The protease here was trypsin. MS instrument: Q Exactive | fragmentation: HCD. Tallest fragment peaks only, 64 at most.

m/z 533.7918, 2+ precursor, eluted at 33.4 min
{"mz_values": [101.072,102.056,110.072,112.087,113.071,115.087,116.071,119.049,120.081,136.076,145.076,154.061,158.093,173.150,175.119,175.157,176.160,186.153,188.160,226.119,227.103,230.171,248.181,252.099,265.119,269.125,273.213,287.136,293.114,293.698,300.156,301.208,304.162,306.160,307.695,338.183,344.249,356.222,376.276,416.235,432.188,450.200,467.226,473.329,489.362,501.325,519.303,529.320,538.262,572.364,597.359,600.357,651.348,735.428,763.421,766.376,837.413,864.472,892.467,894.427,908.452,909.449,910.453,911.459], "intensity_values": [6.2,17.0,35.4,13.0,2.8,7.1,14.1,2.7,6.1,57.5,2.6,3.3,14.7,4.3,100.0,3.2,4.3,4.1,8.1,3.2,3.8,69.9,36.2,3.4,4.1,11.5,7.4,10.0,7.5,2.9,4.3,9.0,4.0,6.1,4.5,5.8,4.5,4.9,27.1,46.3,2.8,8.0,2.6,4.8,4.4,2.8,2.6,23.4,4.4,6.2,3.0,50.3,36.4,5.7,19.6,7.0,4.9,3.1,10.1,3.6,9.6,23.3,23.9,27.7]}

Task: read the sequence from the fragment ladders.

The precursor's neutral mass is 1065.569 Da, given m/z 533.7918 and charge 2+.

y series, reading in from the C-terminus, initial value water plus a proton (19.018):
y1 175.119: +156.101 = R
y2 304.162: +129.043 = E
y3 467.226: +163.064 = Y
y4 538.262: +71.036 = A
y5 651.348: +113.086 = L/I
y6 766.376: +115.028 = D
Gap from the last y ion to MH+: 300.20 = A with the terminal +229.16

b ions in order from the N-terminus, measured from a proton (1.007):
b1 301.208: +300.201 = A with the terminal +229.16
b2 416.235: +115.027 = D
b3 529.320: +113.085 = L/I
b4 600.357: +71.037 = A
b5 763.421: +163.064 = Y
b6 892.467: +129.046 = E
Difference between MH+ less water and the last b ion: 156.10 = R

Peptide match (tmt)-ADLAYER; calc. mass 1065.566 Da. Telling L from I takes more than these masses.

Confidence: 99%
Identified fragments:
102.056 → Imm-E
112.087 → Imm-R-17
136.076 → Imm-Y
158.093 → y1-17
175.119 → y1
230.171 → intact tag
265.119 → int(YE-28)
273.213 → a1
287.136 → y2-17
293.114 → int(YE)
300.156 → int(DLA)
301.208 → b1
304.162 → y2
416.235 → b2
450.200 → y3-17
467.226 → y3
501.325 → a3
529.320 → b3
538.262 → y4
572.364 → a4
600.357 → b4
651.348 → y5
735.428 → a5
763.421 → b5
766.376 → y6
864.472 → a6
892.467 → b6